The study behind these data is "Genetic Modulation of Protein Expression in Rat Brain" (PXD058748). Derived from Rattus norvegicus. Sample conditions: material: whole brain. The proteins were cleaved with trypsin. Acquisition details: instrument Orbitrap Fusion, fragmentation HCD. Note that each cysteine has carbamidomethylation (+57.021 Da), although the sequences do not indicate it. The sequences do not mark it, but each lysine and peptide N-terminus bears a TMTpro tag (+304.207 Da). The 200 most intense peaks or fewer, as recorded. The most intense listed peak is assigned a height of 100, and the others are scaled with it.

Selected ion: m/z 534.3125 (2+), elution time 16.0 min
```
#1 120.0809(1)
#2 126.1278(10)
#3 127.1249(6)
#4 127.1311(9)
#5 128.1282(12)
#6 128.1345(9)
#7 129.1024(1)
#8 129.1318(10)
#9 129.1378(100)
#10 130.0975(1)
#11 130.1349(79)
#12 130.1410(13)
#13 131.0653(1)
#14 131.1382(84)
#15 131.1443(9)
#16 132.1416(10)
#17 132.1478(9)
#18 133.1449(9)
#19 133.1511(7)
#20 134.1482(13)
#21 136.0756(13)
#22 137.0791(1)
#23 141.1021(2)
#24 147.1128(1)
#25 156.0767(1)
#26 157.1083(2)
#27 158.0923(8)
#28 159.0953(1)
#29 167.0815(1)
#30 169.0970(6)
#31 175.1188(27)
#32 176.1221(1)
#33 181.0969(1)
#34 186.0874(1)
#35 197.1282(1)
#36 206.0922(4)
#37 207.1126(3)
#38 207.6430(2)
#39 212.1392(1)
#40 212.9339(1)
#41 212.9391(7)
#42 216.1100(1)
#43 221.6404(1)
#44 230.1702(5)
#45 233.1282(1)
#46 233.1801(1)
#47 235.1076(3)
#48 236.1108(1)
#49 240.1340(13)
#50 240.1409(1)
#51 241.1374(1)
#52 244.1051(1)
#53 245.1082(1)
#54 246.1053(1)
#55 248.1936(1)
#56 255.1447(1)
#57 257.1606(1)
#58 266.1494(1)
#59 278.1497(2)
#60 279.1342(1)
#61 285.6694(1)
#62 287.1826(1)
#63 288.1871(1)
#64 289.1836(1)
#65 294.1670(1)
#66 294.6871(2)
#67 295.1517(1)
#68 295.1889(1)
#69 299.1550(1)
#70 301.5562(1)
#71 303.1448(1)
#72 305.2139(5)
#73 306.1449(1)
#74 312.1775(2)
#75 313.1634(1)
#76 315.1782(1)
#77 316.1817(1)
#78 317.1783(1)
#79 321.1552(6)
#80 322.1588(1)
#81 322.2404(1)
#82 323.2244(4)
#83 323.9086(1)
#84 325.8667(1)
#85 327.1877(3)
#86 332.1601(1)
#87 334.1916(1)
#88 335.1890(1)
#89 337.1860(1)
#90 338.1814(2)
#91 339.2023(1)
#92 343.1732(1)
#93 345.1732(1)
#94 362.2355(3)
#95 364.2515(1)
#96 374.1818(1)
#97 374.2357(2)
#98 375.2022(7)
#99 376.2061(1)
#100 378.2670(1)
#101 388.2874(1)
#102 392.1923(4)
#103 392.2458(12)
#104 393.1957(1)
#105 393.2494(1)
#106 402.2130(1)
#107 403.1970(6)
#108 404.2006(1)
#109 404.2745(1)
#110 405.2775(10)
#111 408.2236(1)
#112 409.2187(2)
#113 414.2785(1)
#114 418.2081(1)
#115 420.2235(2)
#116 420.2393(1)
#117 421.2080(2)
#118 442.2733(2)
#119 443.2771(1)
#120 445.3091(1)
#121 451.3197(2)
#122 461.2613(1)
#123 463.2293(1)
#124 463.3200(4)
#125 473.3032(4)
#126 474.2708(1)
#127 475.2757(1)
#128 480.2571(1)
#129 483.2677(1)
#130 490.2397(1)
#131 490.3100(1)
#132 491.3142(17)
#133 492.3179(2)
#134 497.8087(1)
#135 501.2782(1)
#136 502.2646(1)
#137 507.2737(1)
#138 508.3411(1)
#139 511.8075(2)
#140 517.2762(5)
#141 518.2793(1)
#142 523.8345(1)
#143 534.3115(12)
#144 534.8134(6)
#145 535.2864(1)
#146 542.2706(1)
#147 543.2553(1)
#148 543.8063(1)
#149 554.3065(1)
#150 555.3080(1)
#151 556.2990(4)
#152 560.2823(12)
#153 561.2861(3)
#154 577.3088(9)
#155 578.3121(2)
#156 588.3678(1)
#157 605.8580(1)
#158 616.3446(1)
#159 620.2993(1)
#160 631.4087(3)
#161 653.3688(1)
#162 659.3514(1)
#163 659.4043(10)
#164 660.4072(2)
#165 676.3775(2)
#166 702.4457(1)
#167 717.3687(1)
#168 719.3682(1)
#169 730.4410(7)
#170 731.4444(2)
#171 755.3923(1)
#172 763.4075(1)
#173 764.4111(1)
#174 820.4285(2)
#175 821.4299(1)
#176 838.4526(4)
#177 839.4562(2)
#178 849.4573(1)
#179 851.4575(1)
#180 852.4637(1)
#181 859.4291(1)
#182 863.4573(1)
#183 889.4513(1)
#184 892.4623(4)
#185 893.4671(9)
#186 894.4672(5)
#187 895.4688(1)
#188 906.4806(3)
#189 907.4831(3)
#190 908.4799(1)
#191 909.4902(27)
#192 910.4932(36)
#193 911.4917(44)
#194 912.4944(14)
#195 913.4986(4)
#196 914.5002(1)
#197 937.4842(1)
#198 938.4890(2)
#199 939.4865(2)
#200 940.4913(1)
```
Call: SVPAAYR - secure
Modifications: only the fixed ones
Chemical formula: C42[13C]7H79N11[15N]2O13
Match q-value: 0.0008
Fragment matches:
ion	m/z
reporter ion	129.14
reporter ion	131.14
reporter ion	130.13
y1	175.12
b2	491.31
reporter ion	134.15
int(PAA)	240.13
imm Y	136.08
reporter ion	130.14
y5-NH3	560.28
precursor++	534.31
b1	392.25
reporter ion	128.13
b4	659.40
reporter ion	129.13
reporter ion	126.13
reporter ion	132.14
reporter ion	131.14
y5	577.31
reporter ion	127.13
reporter ion	133.14
reporter ion	132.15
reporter ion	128.13
y1-NH3	158.09
b5	730.44
reporter ion	133.15
precursor++ isotope	534.81
y2-NH3	321.16
int(PAAY)	403.20
reporter ion	127.12
cleaved tag	305.21
b2-H2O	473.30
a2	463.32
y3-NH3	392.19
y5-NH3 isotope	561.29
a4	631.41
b4 isotope	660.41
y3	409.22
y6	676.38
y1-H2O	157.11
y5 isotope	578.31
y2	338.18
b2 isotope	492.32
b5 isotope	731.44
a5	702.45
a1	364.25
imm Y isotope	137.08
int(PAAY) isotope	404.20
y6-NH3	659.35
b1 isotope	393.25
int(VPAA)	339.20
b3	588.37
y4	480.26
y1 isotope	176.12
int(PAA) isotope	241.14
y2-NH3 isotope	322.16
y3-NH3 isotope	393.20
y4-NH3	463.23
int(AAY)	306.14
y1-NH3 isotope	159.10